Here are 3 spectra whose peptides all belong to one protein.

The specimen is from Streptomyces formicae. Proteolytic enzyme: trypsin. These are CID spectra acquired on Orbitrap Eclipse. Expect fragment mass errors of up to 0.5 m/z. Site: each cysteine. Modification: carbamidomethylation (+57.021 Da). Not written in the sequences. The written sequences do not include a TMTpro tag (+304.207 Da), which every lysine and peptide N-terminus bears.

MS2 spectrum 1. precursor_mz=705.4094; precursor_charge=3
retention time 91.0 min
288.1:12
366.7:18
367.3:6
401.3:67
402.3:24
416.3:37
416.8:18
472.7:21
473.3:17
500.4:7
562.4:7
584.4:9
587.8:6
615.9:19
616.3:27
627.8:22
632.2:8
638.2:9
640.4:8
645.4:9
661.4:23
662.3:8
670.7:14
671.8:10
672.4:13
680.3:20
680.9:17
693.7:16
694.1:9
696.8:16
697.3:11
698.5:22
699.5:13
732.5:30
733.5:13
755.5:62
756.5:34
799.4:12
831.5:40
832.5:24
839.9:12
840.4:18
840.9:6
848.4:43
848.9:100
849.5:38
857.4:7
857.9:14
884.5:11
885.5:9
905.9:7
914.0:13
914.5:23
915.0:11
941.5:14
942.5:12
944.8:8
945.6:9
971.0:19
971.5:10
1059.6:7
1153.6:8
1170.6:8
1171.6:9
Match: TGVVAVLDNGEGPTVLLR (confidence 99%)
Assignments: 401.3 is y3, 755.5 is y7, 848.4 is b15-H2O²⁺, 831.5 is b6, 416.3 is b6²⁺, 756.5 is y7 isotope, 732.5 is b5, 616.3 is b10²⁺, 402.3 is y3 isotope, 832.5 is b6 isotope, 914.5 is b16²⁺, 661.4 is b4, 698.5 is y6, 971.0 is b17²⁺, 680.9 is b11²⁺, 941.5 is y9, 733.5 is b5 isotope, 699.5 is y6 isotope, 288.1 is y2, 884.5 is y8, 584.4 is y5-NH3, 1170.6 is y11, 662.3 is b4 isotope, 1153.6 is y11-NH3, 857.4 is b15²⁺, 562.4 is b3, 1059.6 is b8, 500.4 is y4

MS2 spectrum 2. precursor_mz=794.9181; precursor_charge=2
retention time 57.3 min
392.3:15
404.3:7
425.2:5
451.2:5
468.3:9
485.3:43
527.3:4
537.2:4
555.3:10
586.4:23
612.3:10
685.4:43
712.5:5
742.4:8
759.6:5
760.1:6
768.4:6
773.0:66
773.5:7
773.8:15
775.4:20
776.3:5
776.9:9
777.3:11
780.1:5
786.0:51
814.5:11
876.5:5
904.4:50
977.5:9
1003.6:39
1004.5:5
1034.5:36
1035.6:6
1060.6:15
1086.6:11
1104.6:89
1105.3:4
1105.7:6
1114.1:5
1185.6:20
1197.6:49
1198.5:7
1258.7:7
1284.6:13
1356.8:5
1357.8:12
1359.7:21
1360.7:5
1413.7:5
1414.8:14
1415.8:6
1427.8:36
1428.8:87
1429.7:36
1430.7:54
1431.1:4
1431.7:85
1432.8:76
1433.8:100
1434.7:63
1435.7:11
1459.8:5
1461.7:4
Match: SYGYEVTPGVGR (confidence 99%)
Assignments: 1104.6 is b7, 786.0 is parent-H2O²⁺, 904.4 is b5, 1197.6 is y11, 485.3 is y5, 685.4 is y7, 1003.6 is b6, 1034.5 is y10, 586.4 is y6, 775.4 is b4, 392.3 is b1, 1414.8 is b11, 1357.8 is b10, 814.5 is y8, 1086.6 is b7-H2O, 555.3 is b2, 612.3 is b3, 977.5 is y9, 468.3 is y5-NH3, 1198.5 is y11 isotope, 1258.7 is b9, 1035.6 is y10 isotope, 1415.8 is b11 isotope, 1004.5 is b6 isotope, 776.3 is b4 isotope, 876.5 is a5, 537.2 is b2-H2O, 527.3 is a2

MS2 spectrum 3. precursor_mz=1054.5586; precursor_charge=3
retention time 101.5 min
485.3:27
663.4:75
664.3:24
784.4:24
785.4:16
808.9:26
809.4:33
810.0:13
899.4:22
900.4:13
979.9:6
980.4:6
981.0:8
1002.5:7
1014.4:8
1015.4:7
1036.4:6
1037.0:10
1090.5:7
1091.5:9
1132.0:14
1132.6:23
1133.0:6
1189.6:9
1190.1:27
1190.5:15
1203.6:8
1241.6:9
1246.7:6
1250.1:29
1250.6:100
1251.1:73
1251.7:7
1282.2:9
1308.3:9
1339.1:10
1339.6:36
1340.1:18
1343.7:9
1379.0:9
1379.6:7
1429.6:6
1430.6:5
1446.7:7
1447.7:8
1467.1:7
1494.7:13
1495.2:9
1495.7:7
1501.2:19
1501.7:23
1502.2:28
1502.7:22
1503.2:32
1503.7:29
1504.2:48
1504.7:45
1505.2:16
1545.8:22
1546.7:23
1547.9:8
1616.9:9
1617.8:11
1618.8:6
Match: TAADPTSAALGGLDAVKDDLADFYR (confidence 99%)
Assignments: 1250.6 is y21²⁺, 663.4 is b4, 1339.6 is b22²⁺, 809.4 is b15²⁺, 1190.1 is b19²⁺, 485.3 is y3, 784.4 is y6, 664.3 is b4 isotope, 1132.6 is b18²⁺, 1545.8 is y10 or b14, 899.4 is y7, 900.4 is y7 isotope, 1494.7 is b24²⁺, 1037.0 is y16²⁺, 1616.9 is y11 or b15, 1379.0 is y24²⁺, 1343.7 is y23²⁺, 1241.6 is y21-NH3²⁺ or y21-H2O²⁺, 1014.4 is y8, 1203.6 is b10, 1090.5 is b9, 1002.5 is b8-NH3, 1446.7 is y9, 1246.7 is b20²⁺, 979.9 is y15²⁺

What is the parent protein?
N-acetyl-L,L-diaminopimelate deacetylase (KY5_6080, A0A291QHR9).

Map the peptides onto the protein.
TAADPTSAALGGLDAVKDDLADFYR (2-26), SYGYEVTPGVGR (51-62), TGVVAVLDNGEGPTVLLR (63-80).

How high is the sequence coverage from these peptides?
That is 55 of 418 residues, so 13%.